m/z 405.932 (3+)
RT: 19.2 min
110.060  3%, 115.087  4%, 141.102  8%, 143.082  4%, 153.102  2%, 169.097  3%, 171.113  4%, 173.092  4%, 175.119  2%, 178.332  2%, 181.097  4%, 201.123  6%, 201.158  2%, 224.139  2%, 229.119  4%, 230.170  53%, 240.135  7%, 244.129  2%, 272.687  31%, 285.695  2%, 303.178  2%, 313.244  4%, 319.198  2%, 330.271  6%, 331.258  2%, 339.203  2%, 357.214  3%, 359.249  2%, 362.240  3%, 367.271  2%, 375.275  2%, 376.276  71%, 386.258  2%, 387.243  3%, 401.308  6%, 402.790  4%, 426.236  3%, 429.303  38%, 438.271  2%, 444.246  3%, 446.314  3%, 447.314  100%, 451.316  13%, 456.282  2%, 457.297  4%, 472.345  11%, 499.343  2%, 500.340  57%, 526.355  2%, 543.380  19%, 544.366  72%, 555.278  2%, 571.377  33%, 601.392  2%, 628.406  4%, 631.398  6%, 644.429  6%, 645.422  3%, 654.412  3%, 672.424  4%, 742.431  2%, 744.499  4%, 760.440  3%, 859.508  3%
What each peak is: 376.276 y1+ +K(tmt), 447.314 y2+ +A, 544.366 y3+ +P, 272.687 y3++, 429.303 b2+ +K(tmt)A, 500.340 b3+ +A, 571.377 b4+ +A, 672.424 b5+ +T, 359.249 y1-NH3+, 526.355 y3-H2O+, 654.412 b5-H2O+, 330.271 a1+, 401.308 a2+, 472.345 a3+, 543.380 a4+, 644.429 a5+, 115.087 int AA-CO, 141.102 int PA-CO, 143.082 int AA, 169.097 int PA, 173.092 int AT, 244.129 int AAT, 230.170 cleaved tag
Proposed peptide: K(tmt)AAATPAK(tmt)
Estimated confidence: fairly high, 90%
Close rivals: nothing close
Share of listed intensity explained: 80%
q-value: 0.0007
Protein: Nucleolin (NCL, P19338)
Observed mass: 1214.774 Da
Order not fixed by the main ion series: K1-A2

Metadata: Sample source (organism): Homo sapiens. Sample conditions: material: cultured cells. Digestion: trypsin. Precursors were fragmented using HCD; instrument: Orbitrap Fusion Lumos.